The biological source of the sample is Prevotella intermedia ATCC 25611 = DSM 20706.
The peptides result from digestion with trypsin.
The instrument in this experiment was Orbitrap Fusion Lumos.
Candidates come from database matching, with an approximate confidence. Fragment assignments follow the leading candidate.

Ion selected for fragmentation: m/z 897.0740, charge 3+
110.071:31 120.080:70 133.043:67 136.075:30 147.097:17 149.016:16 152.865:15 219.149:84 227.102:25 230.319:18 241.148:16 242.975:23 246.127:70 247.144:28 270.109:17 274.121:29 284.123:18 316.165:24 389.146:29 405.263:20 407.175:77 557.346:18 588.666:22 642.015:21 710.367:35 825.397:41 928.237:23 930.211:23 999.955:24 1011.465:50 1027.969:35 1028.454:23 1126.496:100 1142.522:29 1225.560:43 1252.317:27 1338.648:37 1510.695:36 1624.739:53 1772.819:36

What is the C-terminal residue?
Arginine, i.e. R.

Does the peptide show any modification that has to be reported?
Yes. Present: carbamidomethylation on C3.

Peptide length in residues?
A total of 22 residues.

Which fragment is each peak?
120.080 (Imm-F); 133.043 (Imm-C(cam)); 219.149 (a2); 227.102 (PE internal); 246.127 (C(cam)I-28 internal); 247.144 (b2); 270.109 (DGP internal); 274.121 (C(cam)I internal); 284.123 (GPE internal); 389.146 (C(cam)ID internal); 407.175 (b3); 710.367 (y5); 825.397 (y6); 1011.465 (y7); 1027.969 (y17(2+)); 1126.496 (y8); 1225.560 (y9); 1338.648 (y10); 1510.695 (y12); 1624.739 (y13)

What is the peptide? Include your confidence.
FVC(cam)IDGPEFNGDLVDWDEMFKR - 99%

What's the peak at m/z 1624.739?
The peak at m/z 1624.739 is the ion y13, which here means the last 13 residues (NGDLVDWDEMFKR), charge 1+.

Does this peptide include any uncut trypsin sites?
The chain stayed uncut after K21, which makes 1.

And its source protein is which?
Glutamate synthase (NADPH), homotetrameric (gltA, A0A2M8M717), residues 234 to 255; the same sequence is also encoded elsewhere (other genes: 3).

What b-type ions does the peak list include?
b2 and b3.